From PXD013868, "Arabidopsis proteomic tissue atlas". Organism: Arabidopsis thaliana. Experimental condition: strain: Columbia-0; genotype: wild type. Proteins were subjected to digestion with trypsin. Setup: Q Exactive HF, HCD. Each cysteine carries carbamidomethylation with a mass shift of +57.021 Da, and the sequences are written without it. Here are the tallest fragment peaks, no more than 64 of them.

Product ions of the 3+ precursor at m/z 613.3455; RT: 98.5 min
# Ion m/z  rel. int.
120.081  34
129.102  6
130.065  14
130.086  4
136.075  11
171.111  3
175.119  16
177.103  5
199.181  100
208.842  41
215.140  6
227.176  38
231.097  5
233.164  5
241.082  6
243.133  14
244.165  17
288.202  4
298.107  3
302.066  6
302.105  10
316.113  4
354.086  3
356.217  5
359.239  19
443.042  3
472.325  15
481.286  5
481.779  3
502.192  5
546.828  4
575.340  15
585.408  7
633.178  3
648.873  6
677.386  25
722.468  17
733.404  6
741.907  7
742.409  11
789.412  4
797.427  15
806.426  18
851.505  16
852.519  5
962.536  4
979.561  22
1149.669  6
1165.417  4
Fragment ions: 120.081 is immonium F; 171.111 is int GL; 175.119 is y1; 199.181 is a2; 215.140 is int LE-CO; 227.176 is b2; 243.133 is int LE; 288.202 is y2; 316.113 is int EEG; 356.217 is b3; 359.239 is y3; 472.325 is y4; 481.286 is y8-H2O++; 481.779 is y8-NH3++; 546.828 is y9++; 575.340 is y10++; 585.408 is y5; 648.873 is y11++; 677.386 is y12++; 722.468 is y6; 741.907 is y13++; 742.409 is y13++ 13C; 797.427 is y14-H2O++; 806.426 is y14++; 851.505 is y7; 962.536 is y8-NH3; 979.561 is y8; 1149.669 is y10
Peptide call: LLEEGFGLQEHLLALR, confident
Modifications: none | Precursor mass error: +2.7 ppm | Cleavages seen: 14 of 15 | Precursor neutral mass: 1837.015 Da | Order not shown by the fragments: none